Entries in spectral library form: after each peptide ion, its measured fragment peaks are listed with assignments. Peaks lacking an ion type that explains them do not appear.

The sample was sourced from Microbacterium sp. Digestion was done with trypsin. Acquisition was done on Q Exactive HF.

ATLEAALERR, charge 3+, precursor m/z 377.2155
86.0969	100	imm. L/I
102.0552	9	imm. E
112.0870	14	imm. R-NH3
145.0972	61	a2
155.0813	11	b2-H2O
157.1081	3	y1-H2O
158.0930	4	y1-NH3
173.0920	42	b2
175.1189	52	y1
187.1439	40	TL-CO internal
197.1285	19	TL-H2O internal
201.0858	6	EA internal
215.1389	34	TL internal
243.1341	20	LE internal
268.1654	3	b3-H2O
272.1236	4	EAA internal
331.2190	18	y2
358.2144	11	y6 2+
413.7307	4	y7-H2O 2+
422.7311	4	y7 2+
443.2345	10	y3-NH3
479.2760	13	y8 2+
529.8002	4	y9 2+
556.3217	10	y4-NH3
627.3574	6	y5-NH3
644.3788	3	y5
698.3953	15	y6-NH3
844.4650	4	y7
Est. probability: 99%

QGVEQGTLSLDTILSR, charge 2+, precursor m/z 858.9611
168.0766	14	b2-H2O
169.0603	7	b2-NH3
175.1188	29	y1
186.0876	43	b2
229.1174	9	VE internal
240.0992	10	EQ-H2O internal
258.1078	14	EQ internal
262.1500	13	y2
268.1292	44	b3-NH3
285.1547	47	b3
375.2353	38	y3
396.1873	15	b4-H2O
397.1700	25	b4-NH3
414.1934	9	b4
488.3159	9	y4
525.2325	9	b5-NH3
589.3645	36	y5
704.3967	14	y6
817.4800	15	y7
904.5142	69	y8
1017.5934	51	y9
1118.6451	27	y10
1175.6635	100	y11
1303.7195	36	y12
1432.7629	47	y13
Est. probability: 99%

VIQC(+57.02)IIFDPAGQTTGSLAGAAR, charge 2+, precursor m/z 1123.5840
185.1654	13	a2
213.1600	7	b2
246.1285	5	C(+57.02)I-CO internal
274.1214	14	C(+57.02)I internal
289.0966	15	QC(+57.02) internal
341.2184	17	b3
374.2153	4	y4
402.1804	14	IQC(+57.02) internal
501.2487	19	b4
515.2611	6	IQC(+57.02)I internal
614.3314	15	b5
702.3882	6	y8
904.4896	7	y10
1089.5671	12	y12
1257.6506	86	y14
1258.6591	100	y14 iso1
1372.6846	18	y15
1519.7549	16	y16
1632.8339	17	y17
Est. probability: 99%